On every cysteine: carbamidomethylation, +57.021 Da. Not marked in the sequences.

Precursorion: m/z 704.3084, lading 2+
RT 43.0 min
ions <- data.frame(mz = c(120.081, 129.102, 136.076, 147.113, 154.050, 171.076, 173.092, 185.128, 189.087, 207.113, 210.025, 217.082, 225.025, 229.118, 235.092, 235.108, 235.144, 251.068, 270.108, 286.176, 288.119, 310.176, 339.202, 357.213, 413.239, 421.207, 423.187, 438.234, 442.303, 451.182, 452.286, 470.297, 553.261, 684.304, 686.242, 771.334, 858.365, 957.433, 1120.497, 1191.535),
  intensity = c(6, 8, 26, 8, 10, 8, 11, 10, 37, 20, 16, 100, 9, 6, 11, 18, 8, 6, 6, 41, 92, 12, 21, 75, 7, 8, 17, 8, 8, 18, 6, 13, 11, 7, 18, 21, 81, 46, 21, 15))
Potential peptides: {"SEAYVSSMDQYK": "99%"}
Modifications: none
Chemical formula: C60H90N14O23S
Monoisotopic mass: 1406.6024 Da
Precursor mass error: -0.1 ppm
Share of listed intensity explained: 66%
Bond coverage: 10 of 11
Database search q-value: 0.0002
Species: Porites lobata
Order not shown by the fragments: S1-E2
Annotation: 129.102 = y1-18, 136.076 = imm(Y), 147.113 = y1, 189.087 = a2, 207.113 = internal-AY-28, 217.082 = b2, 235.108 = internal-AY, 270.108 = b3-18, 288.119 = b3, 310.176 = y2, 421.207 = y3-17, 423.187 = a4, 438.234 = y3, 451.182 = b4, 553.261 = y4, 684.304 = y5, 771.334 = y6, 858.365 = y7, 957.433 = y8, 1120.497 = y9, 1191.535 = y10

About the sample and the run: Origin (species): Porites lobata. The sample: material: coral fragment; extract: host S9 post-mitochondrial protein fraction, tryptic digest. Digest: trypsin. Spectra from Q Exactive, fragmentation method HCD.